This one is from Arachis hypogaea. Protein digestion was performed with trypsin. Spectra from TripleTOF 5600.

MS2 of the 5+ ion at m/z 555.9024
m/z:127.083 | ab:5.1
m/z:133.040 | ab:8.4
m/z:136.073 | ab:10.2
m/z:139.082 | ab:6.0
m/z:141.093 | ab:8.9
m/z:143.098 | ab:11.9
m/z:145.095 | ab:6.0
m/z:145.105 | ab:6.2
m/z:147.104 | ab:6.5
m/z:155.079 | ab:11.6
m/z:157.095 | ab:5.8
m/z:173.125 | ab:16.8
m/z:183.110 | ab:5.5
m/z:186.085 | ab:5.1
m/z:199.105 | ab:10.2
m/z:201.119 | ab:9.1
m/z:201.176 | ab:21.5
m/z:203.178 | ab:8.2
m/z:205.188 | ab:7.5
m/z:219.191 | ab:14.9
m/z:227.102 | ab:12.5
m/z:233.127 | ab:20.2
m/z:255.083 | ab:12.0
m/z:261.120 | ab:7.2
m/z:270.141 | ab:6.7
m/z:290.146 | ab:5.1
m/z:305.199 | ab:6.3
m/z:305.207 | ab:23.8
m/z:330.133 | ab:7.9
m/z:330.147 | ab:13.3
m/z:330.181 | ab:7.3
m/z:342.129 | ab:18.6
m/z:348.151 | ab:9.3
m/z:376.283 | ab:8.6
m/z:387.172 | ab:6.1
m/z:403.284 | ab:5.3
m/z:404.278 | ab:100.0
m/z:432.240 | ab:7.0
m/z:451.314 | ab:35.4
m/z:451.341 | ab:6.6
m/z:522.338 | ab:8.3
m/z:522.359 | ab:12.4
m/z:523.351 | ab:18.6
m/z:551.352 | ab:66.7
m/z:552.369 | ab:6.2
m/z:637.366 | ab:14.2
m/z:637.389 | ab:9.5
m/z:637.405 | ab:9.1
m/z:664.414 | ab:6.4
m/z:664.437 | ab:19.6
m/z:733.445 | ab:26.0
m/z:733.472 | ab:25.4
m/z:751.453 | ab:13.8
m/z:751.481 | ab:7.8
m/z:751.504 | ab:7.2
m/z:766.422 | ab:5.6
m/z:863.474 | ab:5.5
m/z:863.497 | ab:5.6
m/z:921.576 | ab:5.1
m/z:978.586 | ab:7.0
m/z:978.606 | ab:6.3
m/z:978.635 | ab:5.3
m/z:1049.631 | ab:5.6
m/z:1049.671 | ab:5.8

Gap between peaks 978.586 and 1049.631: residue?
The step is 71.045; alanine (A) has residue mass 71.037 and matches it.

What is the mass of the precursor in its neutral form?
(m/z − 1.00728) × 5 = 2774.476 Da.

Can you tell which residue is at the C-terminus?
Lysine (K)

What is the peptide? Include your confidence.
[iTRAQ8plex]-VFLSLGGAVGPYSLC[Carbamidomethyl]SPEDAK[iTRAQ8plex]
Est. probability: 0.99

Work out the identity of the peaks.
136.07,imm(Y)
157.10,internal-VG
186.09,internal-GGA
199.11,internal-PE-CO
227.10,internal-PE
342.13,internal-PED
376.28,a1
404.28,b1
432.24,y5++
451.31,y1
522.36,y2
523.35,a2
551.35,b2
637.39,y3
664.44,b3
733.45,b4-H2O
751.45,b4
766.42,y4
863.47,y5
921.58,b6
978.59,b7
1049.63,b8